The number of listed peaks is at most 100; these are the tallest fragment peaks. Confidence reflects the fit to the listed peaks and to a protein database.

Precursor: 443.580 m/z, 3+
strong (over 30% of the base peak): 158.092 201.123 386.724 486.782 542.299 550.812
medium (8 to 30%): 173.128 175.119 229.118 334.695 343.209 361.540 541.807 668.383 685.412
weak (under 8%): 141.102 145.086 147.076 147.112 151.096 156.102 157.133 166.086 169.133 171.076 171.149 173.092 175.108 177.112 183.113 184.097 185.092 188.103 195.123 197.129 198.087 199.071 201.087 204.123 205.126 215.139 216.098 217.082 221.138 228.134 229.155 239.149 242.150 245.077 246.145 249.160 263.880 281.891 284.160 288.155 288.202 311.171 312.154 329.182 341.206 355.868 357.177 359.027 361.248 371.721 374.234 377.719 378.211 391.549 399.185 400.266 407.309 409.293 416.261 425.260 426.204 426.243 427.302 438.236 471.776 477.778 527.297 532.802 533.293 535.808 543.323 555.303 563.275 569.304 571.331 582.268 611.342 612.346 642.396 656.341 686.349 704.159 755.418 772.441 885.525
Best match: DLQSISPGSRLR (0.99)
Molecular formula: C55H97N19O19 | Calculated mass: 1327.7208 Da | Intensity explained: 72% | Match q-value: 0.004 | Observed mass: 1327.718 Da | Residues whose order the peaks leave open: D1-L2, P7-R10
Assigned peaks: y1-NH3 = 158.092, y1 = 175.119, internal-SP = 185.092, internal-QS-CO = 188.103, internal-QS-H2O = 198.087, a2 = 201.123, internal-QS = 216.098, b2 = 229.118, internal-LQ = 242.150, internal-SIS = 288.155, y2 = 288.202, a3 = 329.182, y6-NH3++ = 334.695, y6++ = 343.209, b3 = 357.177, y7-H2O++ = 377.719, y7-NH3++ = 378.211, y7++ = 386.724, y9-H2O++ = 477.778, y9++ = 486.782, y10-H2O++ = 541.807, y10-NH3++ = 542.299, y10++ = 550.812, y5-NH3 = 571.331, y6-NH3 = 668.383, y6 = 685.412, y7-NH3 = 755.418, y7 = 772.441, y8 = 885.525

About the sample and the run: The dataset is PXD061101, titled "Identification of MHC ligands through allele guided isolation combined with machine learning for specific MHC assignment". In terms of species, the sample is from Homo sapiens. Experimental condition: strain: LP-1; material: cell line MHC class I immunopeptides; extract: 50% acetonitrile C18 elution. No digest: the peptides were measured without adding a protease. Mass spectrometer: Q Exactive. Fragmentation method: HCD.